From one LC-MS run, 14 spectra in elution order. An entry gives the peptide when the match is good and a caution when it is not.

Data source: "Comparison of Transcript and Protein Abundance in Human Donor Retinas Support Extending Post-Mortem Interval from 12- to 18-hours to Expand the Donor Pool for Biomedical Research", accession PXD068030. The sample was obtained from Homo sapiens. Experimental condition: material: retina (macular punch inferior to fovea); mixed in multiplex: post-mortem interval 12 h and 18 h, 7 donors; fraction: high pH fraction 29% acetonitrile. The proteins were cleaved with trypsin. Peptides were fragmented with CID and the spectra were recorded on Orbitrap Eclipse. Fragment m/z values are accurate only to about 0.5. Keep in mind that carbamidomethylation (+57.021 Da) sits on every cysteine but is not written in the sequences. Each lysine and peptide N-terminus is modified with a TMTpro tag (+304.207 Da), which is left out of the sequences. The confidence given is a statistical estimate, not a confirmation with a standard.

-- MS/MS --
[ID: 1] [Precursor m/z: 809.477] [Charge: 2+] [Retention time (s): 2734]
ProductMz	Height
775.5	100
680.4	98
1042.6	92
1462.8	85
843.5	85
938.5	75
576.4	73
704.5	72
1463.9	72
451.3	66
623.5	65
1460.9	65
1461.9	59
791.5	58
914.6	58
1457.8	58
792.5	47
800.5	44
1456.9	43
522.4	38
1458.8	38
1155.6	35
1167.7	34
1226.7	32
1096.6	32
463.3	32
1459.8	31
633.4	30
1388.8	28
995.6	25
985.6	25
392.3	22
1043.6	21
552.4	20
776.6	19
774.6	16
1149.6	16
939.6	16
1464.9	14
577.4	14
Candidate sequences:
* SALGAAYGTAK - secure
Matched peaks:
b1 392.3
y1 451.3
b2 463.3
y2 522.4
b3 576.4
b3 isotope 577.4
y3 623.5
b4 633.4
y4 680.4
b5 704.5
b6 775.5
b6 isotope 776.6
precursor-H2O^2+ 800.5
y5 843.5
y6 914.6
b7 938.5
b7 isotope 939.6
y7 985.6
b8 995.6
y8 1042.6
y8 isotope 1043.6
b9 1096.6
b10-H2O 1149.6
y9 1155.6
b10 1167.7
y10 1226.7

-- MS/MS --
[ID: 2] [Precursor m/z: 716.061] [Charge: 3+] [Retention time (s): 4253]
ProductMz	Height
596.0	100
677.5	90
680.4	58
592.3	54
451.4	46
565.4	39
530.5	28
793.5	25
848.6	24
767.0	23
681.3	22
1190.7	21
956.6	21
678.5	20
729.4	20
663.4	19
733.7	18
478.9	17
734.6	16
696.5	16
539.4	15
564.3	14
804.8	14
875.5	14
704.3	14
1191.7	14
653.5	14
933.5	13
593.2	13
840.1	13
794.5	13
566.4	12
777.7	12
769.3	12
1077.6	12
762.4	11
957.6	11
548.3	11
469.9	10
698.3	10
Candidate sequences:
* GTEPPFSGIYLN[+0.9840]NK - favoured
* GTEPPFSGIYLNN[+0.9840]K - outside chance
The peaks do not settle the modification site.
Matched peaks for the first candidate:
y1 451.4
y5^2+ 478.9
b8-H2O^2+ 530.5
b8^2+ 539.4
y2-NH3 548.3
a3 or y7^2+ 564.3
y2 565.4
y2 isotope 566.4
b3 592.3
b3 isotope 593.2
b9^2+ 596.0
y3-NH3 663.4
b10^2+ 677.5
y3 680.4
y3 isotope 681.3
y10^2+ 729.4
y4 793.5
y4 isotope 794.5
b13^2+ 848.6
b6 933.5
y5 956.6
y5 isotope 957.6
b8 1077.6
b9 1190.7
b9 isotope 1191.7

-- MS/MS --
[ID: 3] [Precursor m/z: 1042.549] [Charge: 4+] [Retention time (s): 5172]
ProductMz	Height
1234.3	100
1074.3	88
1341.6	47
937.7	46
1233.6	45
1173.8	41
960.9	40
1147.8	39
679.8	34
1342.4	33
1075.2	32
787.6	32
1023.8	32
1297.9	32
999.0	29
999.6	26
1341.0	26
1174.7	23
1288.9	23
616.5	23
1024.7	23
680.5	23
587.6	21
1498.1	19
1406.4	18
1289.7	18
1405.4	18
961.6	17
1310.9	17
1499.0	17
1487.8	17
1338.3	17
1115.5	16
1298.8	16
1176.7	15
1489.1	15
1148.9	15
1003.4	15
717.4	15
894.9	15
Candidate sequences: no confident match

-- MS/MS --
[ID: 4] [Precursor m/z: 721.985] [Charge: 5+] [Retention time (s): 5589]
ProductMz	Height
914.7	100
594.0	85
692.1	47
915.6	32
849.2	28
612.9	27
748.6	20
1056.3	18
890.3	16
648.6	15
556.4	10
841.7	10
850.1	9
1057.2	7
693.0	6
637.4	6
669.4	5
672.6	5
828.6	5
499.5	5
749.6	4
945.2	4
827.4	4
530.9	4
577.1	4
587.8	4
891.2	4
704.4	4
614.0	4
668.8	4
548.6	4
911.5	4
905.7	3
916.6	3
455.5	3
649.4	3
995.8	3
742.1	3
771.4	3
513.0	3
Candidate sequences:
* VADALTNAVAHVDDMPN[+0.9840]ALSALSDLHAHK - favoured
* VADALTN[+0.9840]AVAHVDDMPNALSALSDLHAHK - outside chance
The peaks do not settle the modification site.
Matched peaks for the first candidate:
y7^2+ 556.4
y14^3+ 594.0
y8^2+ 612.9
y9^2+ 648.6
y10^2+ 692.1
y11^2+ 748.6
y13^2+ 841.7
b14^2+ 849.2
y14^2+ 890.3
b15^2+ 914.7
b18^2+ 1056.3

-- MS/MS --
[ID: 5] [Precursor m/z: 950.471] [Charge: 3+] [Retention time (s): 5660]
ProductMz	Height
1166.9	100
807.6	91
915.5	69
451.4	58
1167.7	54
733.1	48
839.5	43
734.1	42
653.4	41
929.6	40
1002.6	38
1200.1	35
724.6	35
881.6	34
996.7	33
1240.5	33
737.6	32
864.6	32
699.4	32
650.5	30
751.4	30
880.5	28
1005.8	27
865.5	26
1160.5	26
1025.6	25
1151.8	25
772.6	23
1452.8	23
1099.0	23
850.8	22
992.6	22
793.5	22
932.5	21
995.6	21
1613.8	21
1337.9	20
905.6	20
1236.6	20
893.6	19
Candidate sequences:
* IGVFCDFDGGQLSFYDAN[+0.9840]SK - probable
Matched peaks:
y1 451.4
y3 653.4
y4 724.6
b12^2+ 807.6
y5 839.5
b13^2+ 850.8
b5 881.6
b14-H2O^2+ 915.5
b6 996.7
y6 1002.6
b15^2+ 1005.8
b17^2+ 1099.0
b19^2+ 1200.1
y8 1236.6
b12 1613.8

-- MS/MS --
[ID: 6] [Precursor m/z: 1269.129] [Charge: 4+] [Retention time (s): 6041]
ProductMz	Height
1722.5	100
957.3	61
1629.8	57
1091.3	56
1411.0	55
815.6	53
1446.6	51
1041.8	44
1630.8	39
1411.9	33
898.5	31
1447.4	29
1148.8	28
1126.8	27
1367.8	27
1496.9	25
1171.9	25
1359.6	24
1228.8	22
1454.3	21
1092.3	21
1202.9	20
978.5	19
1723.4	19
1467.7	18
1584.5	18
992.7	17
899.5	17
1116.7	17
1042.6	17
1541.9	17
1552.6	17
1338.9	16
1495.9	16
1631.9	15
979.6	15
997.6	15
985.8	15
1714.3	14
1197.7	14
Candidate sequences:
* VVSCLDWSSQYPELLVASYNNNEDAPHEPDGVALVWNM[+15.9949]K picked at isotope +2 - favoured
* VVSCLDWSSQYPELLVASYN[+0.9840]NNEDAPHEPDGVALVWNM[+15.9949]K picked at isotope +1 - outside chance
* VVSCLDWSSQYPELLVASYNNN[+0.9840]EDAPHEPDGVALVWNM[+15.9949]K picked at isotope +1 - outside chance
* VVSCLDWSSQYPELLVASYNN[+0.9840]NEDAPHEPDGVALVWNM[+15.9949]K picked at isotope +1 - outside chance
A deamidated peptide is hard to tell from a heavier isotope of the unmodified one.
Matched peaks for the first candidate:
b11^2+ 815.6
y4 898.5
y4 isotope 899.5
y14^2+ 957.3
b6 978.5
y15^2+ 992.7
y5 997.6
b15^2+ 1041.8
b16^2+ 1091.3
b17^2+ 1126.8
y18^2+ 1171.9
y29^3+ 1202.9
y19^2+ 1228.8
b9 1338.9
y22^2+ 1411.0
y23^2+ 1446.6
y24^2+ 1495.9
y25^2+ 1552.6
b11 1629.8
b11 isotope 1630.8

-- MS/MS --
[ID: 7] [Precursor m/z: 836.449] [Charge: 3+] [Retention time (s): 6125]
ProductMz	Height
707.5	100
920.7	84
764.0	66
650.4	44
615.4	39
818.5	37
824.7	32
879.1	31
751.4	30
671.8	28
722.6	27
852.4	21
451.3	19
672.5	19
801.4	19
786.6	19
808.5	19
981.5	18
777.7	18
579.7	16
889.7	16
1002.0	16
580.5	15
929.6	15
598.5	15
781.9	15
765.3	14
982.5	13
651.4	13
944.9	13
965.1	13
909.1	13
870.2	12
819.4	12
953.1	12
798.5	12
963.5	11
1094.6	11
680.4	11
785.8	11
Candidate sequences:
* TLSNPLDLALALETTN[+0.9840]SLCR - favoured
Matched peaks:
y5 650.4
y5 isotope 651.4
b10^2+ 671.8
b11^2+ 707.5
y6 751.4
b12^2+ 764.0
y7 852.4
b14-H2O^2+ 870.2
b14^2+ 879.1
b15-H2O^2+ 920.7
b15^2+ 929.6
y8-H2O 963.5
y8 981.5
y8 isotope 982.5
y9 1094.6

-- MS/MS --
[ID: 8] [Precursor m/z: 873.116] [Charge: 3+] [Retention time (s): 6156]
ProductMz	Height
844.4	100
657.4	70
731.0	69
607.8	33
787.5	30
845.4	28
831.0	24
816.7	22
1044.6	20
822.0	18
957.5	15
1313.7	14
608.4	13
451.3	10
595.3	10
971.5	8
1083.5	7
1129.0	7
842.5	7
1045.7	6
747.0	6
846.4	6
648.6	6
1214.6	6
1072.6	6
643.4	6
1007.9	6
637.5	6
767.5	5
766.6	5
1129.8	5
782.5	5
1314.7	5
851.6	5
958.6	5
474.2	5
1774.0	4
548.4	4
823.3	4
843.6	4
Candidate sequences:
* GM[+15.9949]YGIENEVFLSLPCILN[+0.9840]AR - probable
Matched peaks:
y4 474.2
b8^2+ 607.8
b9^2+ 657.4
b10^2+ 731.0
b11^2+ 787.5
b12-H2O^2+ 822.0
b12^2+ 831.0
b5 842.5
b5 isotope 843.6
y7 844.4
y7 isotope 845.4
y8 957.5
y8 isotope 958.6
b6 971.5
y9 1044.6
y9 isotope 1045.7
b16^2+ 1072.6
b8 1214.6
b9 1313.7
b9 isotope 1314.7
b13 1774.0

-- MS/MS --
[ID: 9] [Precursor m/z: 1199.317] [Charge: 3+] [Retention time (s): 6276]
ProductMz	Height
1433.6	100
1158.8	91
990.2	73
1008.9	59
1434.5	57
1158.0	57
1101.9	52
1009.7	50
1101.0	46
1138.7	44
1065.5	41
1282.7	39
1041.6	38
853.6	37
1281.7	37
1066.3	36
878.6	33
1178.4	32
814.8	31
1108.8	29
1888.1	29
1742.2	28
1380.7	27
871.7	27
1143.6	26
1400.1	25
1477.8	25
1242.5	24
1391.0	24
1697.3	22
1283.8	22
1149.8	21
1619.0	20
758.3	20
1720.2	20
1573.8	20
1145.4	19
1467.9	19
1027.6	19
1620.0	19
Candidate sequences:
* LGR[+0.9840]PTLSSEVGIIICDIANPASLDEM[+15.9949]AK - outside chance
* LGRPTLSSEVGIIICDIAN[+0.9840]PASLDEM[+15.9949]AK - outside chance
The peaks do not settle the modification site.
Matched peaks for the first candidate:
b12^2+ 758.3
b14^2+ 871.7
b16^2+ 1008.9
b17^2+ 1065.5
b18^2+ 1101.0
b19^2+ 1158.0
b21^2+ 1242.5
y9 1281.7
b24-H2O^2+ 1391.0
b24^2+ 1400.1
b14 1742.2

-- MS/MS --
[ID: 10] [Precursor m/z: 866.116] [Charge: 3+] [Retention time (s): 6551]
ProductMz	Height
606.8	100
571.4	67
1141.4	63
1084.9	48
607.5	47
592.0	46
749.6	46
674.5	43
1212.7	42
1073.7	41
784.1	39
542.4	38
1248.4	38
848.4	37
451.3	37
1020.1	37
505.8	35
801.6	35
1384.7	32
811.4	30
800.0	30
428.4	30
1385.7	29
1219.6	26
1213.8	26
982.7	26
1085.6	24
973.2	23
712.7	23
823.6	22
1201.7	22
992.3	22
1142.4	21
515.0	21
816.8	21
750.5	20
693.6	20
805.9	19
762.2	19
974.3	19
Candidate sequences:
* AQVAPVSALAPGGNSGNPIYDFF - uncertain
Matched peaks:
y3 428.4
b8^2+ 515.0
b4 674.5
b13^2+ 712.7
y6 801.6
b10 1212.7
b10 isotope 1213.8
y13 1384.7
y13 isotope 1385.7

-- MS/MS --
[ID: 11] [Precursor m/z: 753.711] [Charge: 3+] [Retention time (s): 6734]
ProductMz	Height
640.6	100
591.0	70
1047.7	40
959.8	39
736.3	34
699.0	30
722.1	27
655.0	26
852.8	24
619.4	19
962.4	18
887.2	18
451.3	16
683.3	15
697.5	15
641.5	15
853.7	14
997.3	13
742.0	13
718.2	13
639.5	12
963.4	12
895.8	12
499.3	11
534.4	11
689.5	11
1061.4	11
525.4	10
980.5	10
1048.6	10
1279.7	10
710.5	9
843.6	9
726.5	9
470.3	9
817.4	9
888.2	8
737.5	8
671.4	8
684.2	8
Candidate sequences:
* GLETFSQLVYQDSYGTF - probable
Matched peaks:
b8^2+ 591.0
b9^2+ 640.6
y6-H2O 671.4
y6 689.5
b10^2+ 722.1
y7 817.4
b12^2+ 843.6
b13^2+ 887.2
b14-H2O^2+ 959.8
y8 980.5
b15^2+ 997.3
b16^2+ 1047.7
b9 1279.7

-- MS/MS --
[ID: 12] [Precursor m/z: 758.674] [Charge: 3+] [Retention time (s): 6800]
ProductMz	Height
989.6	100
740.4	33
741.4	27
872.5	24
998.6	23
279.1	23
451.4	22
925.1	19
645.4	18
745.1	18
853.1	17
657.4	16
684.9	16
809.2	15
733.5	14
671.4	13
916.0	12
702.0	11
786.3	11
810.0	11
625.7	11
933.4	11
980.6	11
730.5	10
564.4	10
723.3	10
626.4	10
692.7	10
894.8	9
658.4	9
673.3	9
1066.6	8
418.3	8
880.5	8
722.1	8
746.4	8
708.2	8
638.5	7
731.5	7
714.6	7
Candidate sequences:
* ISEVFDCWFESGSM[+15.9949]PY - probable
Matched peaks:
y2 279.1
b1 418.3
y6 657.4
y6 isotope 658.4
b8^2+ 671.4
b4 733.5
b9^2+ 745.1
y7 786.3
b11^2+ 853.1
b12-H2O^2+ 872.5
b5 880.5
b13-H2O^2+ 916.0
b13^2+ 925.1
y8 933.4
b14-H2O^2+ 989.6
b14^2+ 998.6

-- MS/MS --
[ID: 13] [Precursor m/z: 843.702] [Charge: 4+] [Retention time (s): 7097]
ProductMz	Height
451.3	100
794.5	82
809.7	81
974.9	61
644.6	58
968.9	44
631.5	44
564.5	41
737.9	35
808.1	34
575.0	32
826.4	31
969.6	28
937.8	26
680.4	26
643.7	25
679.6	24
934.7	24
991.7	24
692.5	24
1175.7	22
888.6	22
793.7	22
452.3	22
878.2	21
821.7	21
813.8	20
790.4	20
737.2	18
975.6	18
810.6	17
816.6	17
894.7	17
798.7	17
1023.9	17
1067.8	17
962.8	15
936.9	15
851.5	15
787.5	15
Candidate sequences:
* SANTVEEIIENLQQDGSSFALEQLK - probable
Matched peaks:
y1 451.3
y1 isotope 452.3
y2 564.5
b9^2+ 631.5
y3 692.5
b12^2+ 809.7
y4 821.7
y13^2+ 878.2
b6-H2O 888.6
y5 or y14^2+ 934.7
b14^2+ 937.8
y15^2+ 991.7
b16^2+ 1023.9

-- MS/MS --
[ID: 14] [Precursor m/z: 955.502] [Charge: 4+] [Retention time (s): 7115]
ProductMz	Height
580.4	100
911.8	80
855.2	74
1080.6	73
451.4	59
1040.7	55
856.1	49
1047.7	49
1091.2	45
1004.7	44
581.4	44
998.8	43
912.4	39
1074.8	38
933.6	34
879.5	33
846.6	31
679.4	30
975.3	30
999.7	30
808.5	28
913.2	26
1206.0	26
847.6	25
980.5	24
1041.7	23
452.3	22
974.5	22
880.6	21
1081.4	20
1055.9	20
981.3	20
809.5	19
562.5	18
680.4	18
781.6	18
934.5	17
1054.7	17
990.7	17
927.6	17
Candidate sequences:
* GILEESPSEAEDFISGITQTMVEAVAEVEK picked at isotope +2 - probable
Matched peaks:
y1 451.4
y1 isotope 452.3
y2 580.4
y2 isotope 581.4
y3 679.4
y3 isotope 680.4
b12^2+ 781.6
y4 808.5
b5 846.6
y5 879.5
y5 isotope 880.6
b6 933.6
b6 isotope 934.5
b16-H2O^2+ 974.5
y16^2+ 998.8